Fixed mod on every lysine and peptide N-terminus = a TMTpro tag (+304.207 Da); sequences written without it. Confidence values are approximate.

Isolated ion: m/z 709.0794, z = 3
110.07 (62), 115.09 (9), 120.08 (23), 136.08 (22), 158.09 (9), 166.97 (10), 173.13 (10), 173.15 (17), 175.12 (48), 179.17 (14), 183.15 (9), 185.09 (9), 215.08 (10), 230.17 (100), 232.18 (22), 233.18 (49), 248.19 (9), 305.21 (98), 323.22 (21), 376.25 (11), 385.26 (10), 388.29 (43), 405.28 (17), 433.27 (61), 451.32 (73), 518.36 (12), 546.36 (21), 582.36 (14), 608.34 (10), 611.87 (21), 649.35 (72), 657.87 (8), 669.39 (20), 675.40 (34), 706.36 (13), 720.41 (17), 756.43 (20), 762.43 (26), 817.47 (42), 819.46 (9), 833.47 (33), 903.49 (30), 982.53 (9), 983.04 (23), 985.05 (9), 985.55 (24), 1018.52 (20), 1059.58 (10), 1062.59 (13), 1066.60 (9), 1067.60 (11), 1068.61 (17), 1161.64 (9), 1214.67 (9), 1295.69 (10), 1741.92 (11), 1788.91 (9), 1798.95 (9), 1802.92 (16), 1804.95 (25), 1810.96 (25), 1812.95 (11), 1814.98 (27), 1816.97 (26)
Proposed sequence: QLEKDFSSMK
Estimated confidence: 0.99
PTMs: only the fixed ones; Calculated monoisotopic mass: 2124.2071 Da; Precursor mass error: +4.4 ppm; Backbone bonds with an ion: 9 of 9; Protein match: Large ribosomal subunit protein uL3 (RPL3, P39023); Observed mass: 2124.216 Da; Order not fixed by the main ion series: none
Matched peaks: 120.08 imm F, 305.21 tag ion, 405.28 a1, 433.27 b1, 451.32 y1, 518.36 a2, 546.36 b2, 582.36 y2, 611.87 b5^2, 669.39 y3, 675.40 b3, 756.43 y4, 903.49 y5, 1018.52 y6

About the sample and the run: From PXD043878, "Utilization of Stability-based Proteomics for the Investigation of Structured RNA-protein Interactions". The sample originates from Homo sapiens. Enzyme used for proteolysis: trypsin. The instrument in this experiment was Orbitrap Exploris 480; ions were fragmented by HCD.